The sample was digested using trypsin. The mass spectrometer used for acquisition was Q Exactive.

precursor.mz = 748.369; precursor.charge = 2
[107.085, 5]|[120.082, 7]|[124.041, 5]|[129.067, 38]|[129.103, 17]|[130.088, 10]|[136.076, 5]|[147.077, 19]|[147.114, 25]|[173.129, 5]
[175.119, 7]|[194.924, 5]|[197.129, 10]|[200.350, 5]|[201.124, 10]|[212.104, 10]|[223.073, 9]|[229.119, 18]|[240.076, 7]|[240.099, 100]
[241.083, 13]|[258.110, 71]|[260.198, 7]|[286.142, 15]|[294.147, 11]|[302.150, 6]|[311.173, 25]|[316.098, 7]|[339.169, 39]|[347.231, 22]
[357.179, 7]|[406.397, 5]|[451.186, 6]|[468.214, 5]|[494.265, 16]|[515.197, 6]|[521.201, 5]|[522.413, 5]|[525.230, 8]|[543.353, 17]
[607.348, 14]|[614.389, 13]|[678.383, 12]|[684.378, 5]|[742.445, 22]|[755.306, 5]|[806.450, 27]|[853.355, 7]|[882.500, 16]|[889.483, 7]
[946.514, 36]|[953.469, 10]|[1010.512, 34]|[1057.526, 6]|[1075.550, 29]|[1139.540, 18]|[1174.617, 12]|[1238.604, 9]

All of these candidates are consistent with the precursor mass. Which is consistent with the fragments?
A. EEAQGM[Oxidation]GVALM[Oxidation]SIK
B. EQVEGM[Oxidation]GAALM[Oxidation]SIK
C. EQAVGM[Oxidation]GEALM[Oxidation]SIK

Select B (EQVEGM[Oxidation]GAALM[Oxidation]SIK). A count of matched b and y ions gives 6 for A, 13 for B and 8 for C.

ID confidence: secure, 99%
Peak labels: {"129.067": "int. GA", "129.103": "y1-H2O", "130.088": "y1-NH3", "147.114": "y1", "173.129": "int. SI-CO", "201.124": "int. SI", "229.119": "int. VE", "240.099": "b2-H2O", "241.083": "b2-NH3", "258.110": "b2", "260.198": "y2", "286.142": "int. VEG", "339.169": "b3-H2O", "347.231": "y3", "357.179": "b3", "468.214": "b4-H2O", "494.265": "y4", "525.230": "b5-H2O", "543.353": "y5-CH4SO", "607.348": "y5", "614.389": "y6-CH4SO", "678.383": "y6", "742.445": "y8-CH4SO", "806.450": "y8", "889.483": "y9-CH4SO", "953.469": "y9", "1010.512": "y10", "1075.550": "y11-CH4SO", "1139.540": "y11", "1174.617": "y12-CH4SO", "1238.604": "y12"}